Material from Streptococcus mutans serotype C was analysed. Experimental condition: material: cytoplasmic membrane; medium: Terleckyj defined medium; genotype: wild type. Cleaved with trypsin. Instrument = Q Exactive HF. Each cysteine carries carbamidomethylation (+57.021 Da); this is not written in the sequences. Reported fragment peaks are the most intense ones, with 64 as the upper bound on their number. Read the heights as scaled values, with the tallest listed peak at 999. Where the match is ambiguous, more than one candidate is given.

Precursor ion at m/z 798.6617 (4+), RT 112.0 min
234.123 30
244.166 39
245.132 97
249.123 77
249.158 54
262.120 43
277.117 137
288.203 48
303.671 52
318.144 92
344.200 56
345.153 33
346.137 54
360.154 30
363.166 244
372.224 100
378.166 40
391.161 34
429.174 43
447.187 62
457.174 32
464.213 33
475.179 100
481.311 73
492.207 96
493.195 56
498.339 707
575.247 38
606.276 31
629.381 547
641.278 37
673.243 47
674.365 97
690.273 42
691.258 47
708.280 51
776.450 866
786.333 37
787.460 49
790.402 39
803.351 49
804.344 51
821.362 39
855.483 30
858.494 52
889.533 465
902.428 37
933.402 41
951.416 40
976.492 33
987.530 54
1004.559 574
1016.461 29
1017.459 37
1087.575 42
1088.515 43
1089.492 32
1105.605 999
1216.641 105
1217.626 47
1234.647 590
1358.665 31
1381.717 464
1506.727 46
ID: MIVLNSPSNPTGMIYSKEELEAIGNWAVK
Reliability: uncertain, 60%
Observed mass: 3190.618 Da
Ion assignments:
245.132 b2
344.200 b3
674.365 y6
787.460 y7
858.494 y8
987.530 y9